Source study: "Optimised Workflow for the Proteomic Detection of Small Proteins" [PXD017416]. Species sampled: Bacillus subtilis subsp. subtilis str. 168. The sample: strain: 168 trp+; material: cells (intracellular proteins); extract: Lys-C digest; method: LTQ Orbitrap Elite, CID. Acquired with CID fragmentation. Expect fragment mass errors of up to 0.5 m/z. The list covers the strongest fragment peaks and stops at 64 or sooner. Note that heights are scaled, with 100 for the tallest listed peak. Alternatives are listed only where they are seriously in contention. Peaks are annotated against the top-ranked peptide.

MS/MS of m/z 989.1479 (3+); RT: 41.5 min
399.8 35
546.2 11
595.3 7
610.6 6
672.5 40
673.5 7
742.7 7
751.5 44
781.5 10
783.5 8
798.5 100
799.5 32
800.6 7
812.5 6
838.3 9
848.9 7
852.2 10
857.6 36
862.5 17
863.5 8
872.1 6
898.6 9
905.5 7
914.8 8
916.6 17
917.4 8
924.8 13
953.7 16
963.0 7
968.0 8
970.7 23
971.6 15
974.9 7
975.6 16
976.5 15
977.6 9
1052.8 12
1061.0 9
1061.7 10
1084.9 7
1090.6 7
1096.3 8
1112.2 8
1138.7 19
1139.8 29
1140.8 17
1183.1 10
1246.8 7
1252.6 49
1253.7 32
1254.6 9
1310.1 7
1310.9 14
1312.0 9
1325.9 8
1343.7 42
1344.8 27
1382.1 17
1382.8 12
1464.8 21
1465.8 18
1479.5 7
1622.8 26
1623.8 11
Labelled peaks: -
Best match: none found
Observed mass: 2964.422 Da